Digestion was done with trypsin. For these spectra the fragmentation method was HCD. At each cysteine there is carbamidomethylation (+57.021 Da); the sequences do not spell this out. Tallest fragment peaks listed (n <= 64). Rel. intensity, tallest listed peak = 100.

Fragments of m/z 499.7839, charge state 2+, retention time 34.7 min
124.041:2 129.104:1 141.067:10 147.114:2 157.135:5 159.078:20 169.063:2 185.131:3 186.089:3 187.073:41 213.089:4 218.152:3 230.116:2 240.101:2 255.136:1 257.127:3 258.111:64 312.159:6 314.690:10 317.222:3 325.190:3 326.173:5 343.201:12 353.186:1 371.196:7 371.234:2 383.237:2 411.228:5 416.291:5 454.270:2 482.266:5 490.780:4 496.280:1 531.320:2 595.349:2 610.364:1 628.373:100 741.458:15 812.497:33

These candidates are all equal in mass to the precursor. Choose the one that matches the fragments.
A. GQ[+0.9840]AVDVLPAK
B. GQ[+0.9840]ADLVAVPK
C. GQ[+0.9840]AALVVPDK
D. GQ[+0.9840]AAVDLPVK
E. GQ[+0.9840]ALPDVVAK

(E)

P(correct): 0.99
Labelled peaks:
y1	147.114
y2	218.152
y3	317.222
y4	416.291
y5	531.320
y6	628.373
y6^2+	314.690
y7	741.458
y7^2+	371.234
y8	812.497
b2	187.073
b3	258.111
b4	371.196
y1-H2O	129.104
y6-H2O	610.364
b2-H2O	169.063
b3-H2O	240.101
b4-H2O	353.186
a2	159.078
a3	230.116
a4	343.201
p-H2O^2+	490.780
internal AL-CO	157.135
internal AL	185.131
internal PD	213.089
internal PDV	312.159
internal LPD	326.173
internal Q[+0.9840]ALP	411.228
internal PDVVA	482.266